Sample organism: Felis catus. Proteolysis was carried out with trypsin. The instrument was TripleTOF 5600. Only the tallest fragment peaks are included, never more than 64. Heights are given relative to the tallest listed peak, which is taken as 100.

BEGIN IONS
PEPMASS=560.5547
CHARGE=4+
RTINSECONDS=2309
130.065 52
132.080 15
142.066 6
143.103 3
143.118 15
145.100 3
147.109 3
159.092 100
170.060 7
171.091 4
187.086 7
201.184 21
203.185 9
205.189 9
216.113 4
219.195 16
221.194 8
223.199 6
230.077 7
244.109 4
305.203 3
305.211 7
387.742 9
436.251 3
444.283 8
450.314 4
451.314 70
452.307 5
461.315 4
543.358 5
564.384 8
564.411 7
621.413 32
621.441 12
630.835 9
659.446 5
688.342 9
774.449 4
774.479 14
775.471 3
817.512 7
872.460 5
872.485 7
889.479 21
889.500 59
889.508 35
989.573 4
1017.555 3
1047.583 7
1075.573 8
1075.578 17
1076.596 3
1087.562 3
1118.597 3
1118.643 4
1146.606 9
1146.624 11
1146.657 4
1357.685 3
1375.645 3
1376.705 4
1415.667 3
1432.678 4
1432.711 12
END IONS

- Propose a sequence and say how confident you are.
    [iTRAQ8plex]-RVVDDWANDGWGLK[iTRAQ8plex] - 0.99

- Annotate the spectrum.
  159.092,imm W
451.314,y1+
889.508,b5+
621.413,y3+
1075.578,b6+
774.479,b4+
1432.711,b10+
1146.624,b7+
387.742,b4++
688.342,b9++
630.835,b8++
872.485,b5-NH3+
1047.583,a6+
305.211,cleaved tag
564.411,y2+
230.077,ND internal
543.358,b2-NH3+
659.446,b3+
216.113,GW-CO internal
244.109,GW internal
461.315,b1+
1415.667,b10-NH3+
1357.685,b9-H2O+
436.251,b5-H2O++

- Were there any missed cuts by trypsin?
  The number of missed sites is 1: after R1.

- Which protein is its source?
  Calnexin (CANX, A0ABI7ZKC6), residues 446 to 459.

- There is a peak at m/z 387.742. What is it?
  m/z 387.742 = b4++; the first 4 residues (RVVD), charge 2+.

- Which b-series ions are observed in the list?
  b1, b3, b4, b5, b6, b7, b8, b9 and b10.